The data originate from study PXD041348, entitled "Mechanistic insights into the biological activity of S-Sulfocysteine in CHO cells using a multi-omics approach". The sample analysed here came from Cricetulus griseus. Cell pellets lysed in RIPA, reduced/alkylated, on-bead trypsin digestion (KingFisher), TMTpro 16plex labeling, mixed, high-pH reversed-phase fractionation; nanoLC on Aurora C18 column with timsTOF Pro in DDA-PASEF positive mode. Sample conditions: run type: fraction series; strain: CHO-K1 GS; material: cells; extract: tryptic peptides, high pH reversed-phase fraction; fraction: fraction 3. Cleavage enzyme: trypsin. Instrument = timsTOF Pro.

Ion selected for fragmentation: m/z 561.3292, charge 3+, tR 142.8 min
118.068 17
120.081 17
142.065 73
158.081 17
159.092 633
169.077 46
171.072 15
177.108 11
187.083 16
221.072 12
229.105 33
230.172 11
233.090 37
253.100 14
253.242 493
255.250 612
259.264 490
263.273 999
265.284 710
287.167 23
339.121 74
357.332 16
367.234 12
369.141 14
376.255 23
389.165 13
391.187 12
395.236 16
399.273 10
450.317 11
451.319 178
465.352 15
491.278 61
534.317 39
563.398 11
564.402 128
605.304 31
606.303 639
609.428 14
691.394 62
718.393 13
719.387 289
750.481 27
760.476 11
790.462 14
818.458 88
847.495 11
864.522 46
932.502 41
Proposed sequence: (tmtpro)-ADDIVNWLK(tmtpro)
P(correct): 0.99
Modified residues: a TMTpro tag on the N-terminus and a TMTpro tag on K9
Explained intensity: 36%
Bonds covered: 8 of 8
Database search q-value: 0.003
Measured neutral mass: 1680.966 Da
Residues the ladder does not order: none
Fragment annotation: 159.092 is immonium W, 367.234 is y_3-NH3²⁺, 376.255 is b_1, 451.319 is y_1, 491.278 is b_2, 564.402 is y_2, 606.303 is b_3, 691.394 is a_4, 719.387 is b_4, 750.481 is y_3, 790.462 is a_5, 818.458 is b_5, 847.495 is y_4-NH3, 864.522 is y_4, 932.502 is b_6